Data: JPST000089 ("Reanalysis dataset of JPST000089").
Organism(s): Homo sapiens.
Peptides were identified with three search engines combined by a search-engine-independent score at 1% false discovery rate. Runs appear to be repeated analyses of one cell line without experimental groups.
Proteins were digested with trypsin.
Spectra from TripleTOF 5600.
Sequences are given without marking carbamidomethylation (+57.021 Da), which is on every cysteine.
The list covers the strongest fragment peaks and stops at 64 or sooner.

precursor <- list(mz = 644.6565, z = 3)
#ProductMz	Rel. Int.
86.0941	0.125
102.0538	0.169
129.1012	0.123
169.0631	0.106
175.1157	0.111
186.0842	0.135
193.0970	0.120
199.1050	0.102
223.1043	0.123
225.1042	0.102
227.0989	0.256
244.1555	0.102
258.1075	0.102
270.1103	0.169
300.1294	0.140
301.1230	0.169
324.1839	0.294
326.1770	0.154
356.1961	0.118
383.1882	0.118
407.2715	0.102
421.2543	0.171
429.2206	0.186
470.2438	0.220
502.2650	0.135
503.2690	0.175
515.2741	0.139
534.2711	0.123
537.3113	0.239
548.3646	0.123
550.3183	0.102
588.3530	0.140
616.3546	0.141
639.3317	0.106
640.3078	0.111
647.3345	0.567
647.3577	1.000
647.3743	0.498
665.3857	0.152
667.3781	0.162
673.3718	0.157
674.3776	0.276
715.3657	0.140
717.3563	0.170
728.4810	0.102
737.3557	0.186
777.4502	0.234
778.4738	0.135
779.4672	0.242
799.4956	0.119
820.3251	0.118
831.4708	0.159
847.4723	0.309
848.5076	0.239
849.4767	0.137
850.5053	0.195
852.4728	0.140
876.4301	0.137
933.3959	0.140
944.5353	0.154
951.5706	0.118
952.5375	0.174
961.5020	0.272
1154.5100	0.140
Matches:
1. GQNWEEQVNSLPEVFR, probability 90%
Elemental formula: C85H126N24O28 | Bond coverage: 7 of 15 | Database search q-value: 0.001 | Measured neutral mass: 1930.948 Da | Order not shown by the fragments: G1-Q2, W4-V8, S10-L11, P12-E13, V14-F15
Fragment annotation:
ion	m/z
imm. L/I	86.0941
imm. E	102.0538
b2-NH3	169.0631
y1	175.1157
b2	186.0842
b3	300.1294
y5++	324.1839
y3	421.2543
y5	647.3577
y12-NH3++	715.3657
y7	847.4723
y8	961.5020